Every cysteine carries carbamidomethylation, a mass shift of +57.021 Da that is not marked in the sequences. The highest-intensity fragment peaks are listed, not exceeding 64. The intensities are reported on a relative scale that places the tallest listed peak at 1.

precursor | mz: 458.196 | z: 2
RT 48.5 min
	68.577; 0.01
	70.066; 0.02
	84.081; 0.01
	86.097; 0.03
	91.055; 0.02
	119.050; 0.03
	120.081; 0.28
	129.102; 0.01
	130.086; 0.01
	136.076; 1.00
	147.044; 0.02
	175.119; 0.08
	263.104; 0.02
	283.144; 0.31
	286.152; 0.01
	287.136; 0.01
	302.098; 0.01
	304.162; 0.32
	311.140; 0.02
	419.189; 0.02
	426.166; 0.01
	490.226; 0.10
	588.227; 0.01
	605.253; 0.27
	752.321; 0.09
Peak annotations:
175.119 y_1
304.162 y_2
419.189 y_3
490.226 y_4
605.253 y_5
752.321 y_6
311.140 b_2
426.166 b_3
286.152 y_2-H2O
287.136 y_2-NH3
588.227 y_5-NH3
283.144 a_2
263.104 internal-FD
302.098 internal-DAD
120.081 Imm-F
136.076 Imm-Y
Putative peptide: YFDADER
Estimated confidence: 0.99
Calculated monoisotopic mass: 914.3770 Da
Bond coverage: 6 of 6
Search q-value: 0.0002
Protein match: Uncharacterized protein (LtaPh_2719700, A0A640KKQ5)
Precursor neutral mass: 914.377 Da
Residues whose order the peaks leave open: none

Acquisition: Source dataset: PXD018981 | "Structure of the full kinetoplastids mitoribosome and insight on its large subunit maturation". Species listed for the study: Leishmania tarentolae and Trypanosoma cruzi cruzi. Protease: trypsin. Instrument of acquisition: Q Exactive.